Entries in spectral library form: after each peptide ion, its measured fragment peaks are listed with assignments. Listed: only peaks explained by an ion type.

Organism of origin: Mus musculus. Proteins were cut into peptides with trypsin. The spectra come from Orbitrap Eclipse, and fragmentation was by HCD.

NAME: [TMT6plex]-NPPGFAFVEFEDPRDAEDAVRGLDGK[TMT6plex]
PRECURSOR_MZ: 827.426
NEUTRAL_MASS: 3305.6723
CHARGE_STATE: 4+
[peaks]
120.08 (17) <F immonium>
230.17 (48) <intact tag>
254.16 (6) <PR internal>
302.15 (5) <PGF internal>
316.22 (18) <a1>
344.21 (48) <b1>
369.19 (6) <DPR internal>
433.30 (39) <y2>
441.27 (7) <b2>
522.82 (25) <y8 2+>
548.32 (10) <y3>
576.65 (63) <y14 3+>
576.98 (100) <y14 3+ iso1>
595.34 (6) <b4>
617.31 (6) <PPGFAF internal>
680.38 (7) <y11 2+>
680.88 (8) <y11 2+ iso1>
684.29 (27) <PRDAED internal>
718.43 (13) <y5>
737.89 (7) <y12 2+>
738.39 (9) <y12 2+ iso1>
742.41 (8) <b5>
813.45 (14) <b6>
855.96 (12) <y14-NH3 2+>
864.47 (18) <y14 2+>
864.97 (27) <y14 2+ iso1>
960.51 (8) <b7>
1579.76 (9) <b12>
1580.76 (12) <b12 iso1>
Reliability: high

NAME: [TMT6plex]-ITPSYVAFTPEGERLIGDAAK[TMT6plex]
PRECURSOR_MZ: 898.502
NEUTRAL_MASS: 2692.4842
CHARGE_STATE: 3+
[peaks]
120.08 (8) <F immonium>
136.08 (10) <Y immonium>
185.09 (6) <PS internal>
199.11 (5) <TP internal>
230.17 (100) <intact tag>
315.26 (28) <a1>
330.14 (5) <PSY-H2O internal>
343.25 (31) <b1>
348.16 (7) <PSY internal>
376.28 (19) <y1>
416.31 (6) <a2>
444.30 (21) <b2>
447.31 (5) <y2>
518.35 (21) <y3>
628.39 (6) <b4>
690.40 (9) <y5>
763.45 (5) <a5>
791.45 (10) <b5>
803.48 (4) <y6>
890.52 (6) <b6>
961.55 (6) <b7>
Reliability: high

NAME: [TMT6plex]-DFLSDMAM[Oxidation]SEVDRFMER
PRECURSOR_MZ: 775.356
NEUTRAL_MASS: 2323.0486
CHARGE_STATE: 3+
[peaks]
120.08 (23) <F immonium>
175.12 (61) <y1>
230.17 (42) <intact tag>
345.20 (36) <b1>
369.69 (41) <y5 2+>
464.27 (17) <a2>
476.74 (11) <y7 2+>
492.27 (37) <b2>
541.26 (11) <y8 2+>
582.27 (21) <y4>
605.35 (25) <b3>
721.34 (10) <y5-NH3>
754.02 (64) <parent-CH4SO 3+>
807.41 (100) <b5>
836.37 (13) <y6-NH3>
935.44 (11) <y7-NH3>
938.45 (21) <b6>
1009.48 (18) <b7>
1151.51 (14) <y9-NH3>
Reliability: high

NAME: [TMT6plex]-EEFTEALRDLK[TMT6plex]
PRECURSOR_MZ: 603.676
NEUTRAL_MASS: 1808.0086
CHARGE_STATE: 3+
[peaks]
120.08 (14) <F immonium>
230.17 (100) <intact tag>
331.22 (19) <a1>
359.21 (30) <b1>
372.23 (10) <y4-NH3 2+>
376.28 (58) <y1>
460.26 (15) <a2>
472.81 (48) <y6 2+>
488.26 (49) <b2>
489.36 (71) <y2>
607.33 (11) <a3>
635.32 (40) <b3>
660.84 (34) <b9 2+>
661.39 (18) <y9 2+>
718.36 (21) <b4-H2O>
725.91 (24) <y10 2+>
736.37 (36) <b4>
743.46 (35) <y4-NH3>
837.42 (15) <a5>
856.55 (16) <y5-NH3>
865.41 (85) <b5>
927.58 (11) <y6-NH3>
936.45 (54) <b6>
1049.54 (11) <b7>
Reliability: high